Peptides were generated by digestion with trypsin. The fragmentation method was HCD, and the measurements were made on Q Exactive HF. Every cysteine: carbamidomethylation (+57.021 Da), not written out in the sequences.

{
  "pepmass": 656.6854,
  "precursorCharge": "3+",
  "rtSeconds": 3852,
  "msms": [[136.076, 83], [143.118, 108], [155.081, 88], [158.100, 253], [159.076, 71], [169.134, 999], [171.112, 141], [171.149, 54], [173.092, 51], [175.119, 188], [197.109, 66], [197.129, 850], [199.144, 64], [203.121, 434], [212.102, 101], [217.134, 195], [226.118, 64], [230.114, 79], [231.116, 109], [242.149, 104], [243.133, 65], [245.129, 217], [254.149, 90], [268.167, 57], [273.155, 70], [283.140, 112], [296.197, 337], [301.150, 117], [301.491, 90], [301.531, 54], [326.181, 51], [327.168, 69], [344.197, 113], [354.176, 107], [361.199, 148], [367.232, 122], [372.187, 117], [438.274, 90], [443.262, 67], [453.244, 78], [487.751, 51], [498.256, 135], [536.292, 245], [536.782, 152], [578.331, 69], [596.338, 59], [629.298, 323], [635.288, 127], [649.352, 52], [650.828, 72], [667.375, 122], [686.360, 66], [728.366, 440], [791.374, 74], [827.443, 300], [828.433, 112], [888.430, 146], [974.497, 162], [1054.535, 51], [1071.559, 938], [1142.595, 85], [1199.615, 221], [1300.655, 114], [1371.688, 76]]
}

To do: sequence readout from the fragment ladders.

Charge 3+ and m/z 656.6854 put the neutral mass of the precursor at 1967.034 Da.

y ions: C-terminus first, starting mass water plus a proton (19.018):
y1 175.119: +156.101 = R
y2 361.199: +186.080 = W
y3 498.256: +137.057 = H
y4 629.298: +131.042 = M
y5 728.366: +99.068 = V
y6 827.443: +99.077 = V
y7 974.497: +147.054 = F
y8 1071.559: +97.062 = P
y9 1142.595: +71.036 = A
y10 1199.615: +57.020 = G
y11 1300.655: +101.040 = T
y12 1371.688: +71.033 = A
From the last y ion to the whole peptide (MH+): 596.35 = residues not identified by this step

Reading, N- to C-terminus: [596.35]ATGAPFVVMHWR (unresolved stretches are given as masses).

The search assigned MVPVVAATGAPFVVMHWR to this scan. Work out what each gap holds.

MVPVVA accounts for the 596.35 gap (calc. 596.336).
Its calculated mass is 1967.027 Da, and the precursor gives 1967.034.

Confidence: very high, 99%
Peak identities:
175.12 y1
203.12 a2
212.10 internal-ATG-18
226.12 internal-GAP
230.11 internal-ATG
231.12 b2
242.15 internal-VAA
296.20 internal-VPV
301.15 internal-AATG
327.17 internal-TGAP
344.20 internal-PFV
361.20 y2
367.23 internal-PVVA
438.27 internal-PVVAA
443.26 internal-PFVV
487.75 y7^2
498.26 y3
536.29 y8^2
629.30 y4
650.83 y11^2
686.36 y12^2
728.37 y5
827.44 y6
974.50 y7
1054.54 y8-17
1071.56 y8
1142.60 y9
1199.62 y10
1300.66 y11
1371.69 y12